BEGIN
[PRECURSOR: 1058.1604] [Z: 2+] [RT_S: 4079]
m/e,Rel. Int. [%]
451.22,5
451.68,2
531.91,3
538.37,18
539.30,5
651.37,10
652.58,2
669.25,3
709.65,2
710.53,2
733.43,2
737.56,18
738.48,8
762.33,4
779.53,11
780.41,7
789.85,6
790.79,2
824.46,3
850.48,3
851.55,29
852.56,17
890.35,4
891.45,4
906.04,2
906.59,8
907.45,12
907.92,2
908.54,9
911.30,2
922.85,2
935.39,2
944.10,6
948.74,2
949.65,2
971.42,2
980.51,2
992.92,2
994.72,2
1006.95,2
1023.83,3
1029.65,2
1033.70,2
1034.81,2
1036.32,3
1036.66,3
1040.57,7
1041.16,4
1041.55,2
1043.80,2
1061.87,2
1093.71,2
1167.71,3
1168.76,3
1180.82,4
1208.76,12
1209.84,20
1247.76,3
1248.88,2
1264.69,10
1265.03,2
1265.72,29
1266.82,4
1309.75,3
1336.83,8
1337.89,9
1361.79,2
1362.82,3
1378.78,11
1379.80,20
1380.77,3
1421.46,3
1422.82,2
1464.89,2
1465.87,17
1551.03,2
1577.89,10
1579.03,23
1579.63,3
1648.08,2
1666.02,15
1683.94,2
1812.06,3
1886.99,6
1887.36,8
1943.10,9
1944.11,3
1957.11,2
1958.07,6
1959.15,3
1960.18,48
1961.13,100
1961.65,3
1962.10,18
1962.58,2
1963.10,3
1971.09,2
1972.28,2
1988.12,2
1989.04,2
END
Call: (tmtpro)-K(tmtpro)NPLFQQISK(tmtpro) (very high, 99%)
Modified residues: a TMTpro tag on the N-terminus, a TMTpro tag on K1 and a TMTpro tag on K10
Mass error: +1.4 ppm
Explained intensity: 31%
Protein: Polyketide cyclase (KY5_6658, A0A291QJJ2)
Species: Streptomyces formicae
Precursor neutral mass: 2114.306 Da
Fragment matches: 851.55 = b2, 538.37 = y2, 737.56 = b1, 852.56 = b2 isotope, 907.45 = y5, 1208.76 = b5, 779.53 = y4, 1378.78 = y9, 1577.89 = b8, 651.37 = y3, 1264.69 = y8, 738.48 = b1 isotope, 1336.83 = b6, 780.41 = y4 isotope, 451.22 = y1, 539.30 = y2 isotope, 1180.82 = a5, 1247.76 = y8-NH3, 1036.66 = y6-H2O, 1167.71 = y7, 948.74 = b3, 709.65 = a1, 1043.80 = b4-H2O, 1361.79 = y9-NH3, 1033.70 = a4, 1648.08 = b9-NH3, 1464.89 = b7, 1248.88 = y8-NH3 isotope

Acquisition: The sample material stems from Streptomyces formicae. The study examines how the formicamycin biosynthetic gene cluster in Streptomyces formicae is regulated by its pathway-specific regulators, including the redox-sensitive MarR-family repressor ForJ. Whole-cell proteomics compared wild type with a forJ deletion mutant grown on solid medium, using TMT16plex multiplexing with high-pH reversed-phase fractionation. Recorded for this sample: material: whole-cell biomass; medium: SFM agar; time: 5 days growth. Proteins were cut into peptides with trypsin. The spectra come from Orbitrap Eclipse, and fragmentation was by CID. Fragment m/z values are accurate only to about 0.5.